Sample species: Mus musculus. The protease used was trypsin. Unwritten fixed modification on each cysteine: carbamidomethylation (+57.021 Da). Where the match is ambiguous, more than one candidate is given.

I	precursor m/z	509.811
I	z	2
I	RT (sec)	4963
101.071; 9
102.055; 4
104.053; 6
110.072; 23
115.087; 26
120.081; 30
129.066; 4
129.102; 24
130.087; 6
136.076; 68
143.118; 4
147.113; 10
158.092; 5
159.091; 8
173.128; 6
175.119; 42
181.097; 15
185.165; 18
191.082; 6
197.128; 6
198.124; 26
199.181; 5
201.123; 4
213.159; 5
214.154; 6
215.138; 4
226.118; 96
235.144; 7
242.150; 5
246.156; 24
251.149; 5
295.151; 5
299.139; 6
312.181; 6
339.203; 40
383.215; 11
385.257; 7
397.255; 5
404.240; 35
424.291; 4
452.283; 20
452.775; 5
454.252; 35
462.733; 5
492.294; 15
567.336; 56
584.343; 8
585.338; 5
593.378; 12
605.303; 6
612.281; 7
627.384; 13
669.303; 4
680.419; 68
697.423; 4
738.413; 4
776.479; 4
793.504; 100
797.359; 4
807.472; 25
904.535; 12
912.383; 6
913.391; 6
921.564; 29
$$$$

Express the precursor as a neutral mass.
The calculation (m/z − 1.00728) × 2 returns 1017.607 Da.

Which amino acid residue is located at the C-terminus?
Arginine, written R.

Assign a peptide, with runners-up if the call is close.
PQLLLAAHR (99%)

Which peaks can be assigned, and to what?
Imm-Q at 101.071, Imm-H at 110.072, y(1)-NH3 at 158.092, y(1) at 175.119, a(2) at 198.124, internal QL-CO at 214.154, b(2) at 226.118, internal QL at 242.150, y(2)-NH3 at 295.151, y(2) at 312.181, b(3) at 339.203, y(3) at 383.215, y(7)++ at 397.255, a(4) at 424.291, b(4) at 452.283, y(8)-NH3++ at 452.775, y(4) at 454.252, y(5) at 567.336, y(6) at 680.419, y(7)-NH3 at 776.479, y(7) at 793.504, y(8)-NH3 at 904.535, y(8) at 921.564

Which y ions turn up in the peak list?
y1, y2, y3, y4, y5, y6, y7 and y8.

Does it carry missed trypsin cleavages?
No missed cleavages.

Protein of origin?
Metal transporter CNNM4 (Cnnm4, Q69ZF7), residues 545 to 553.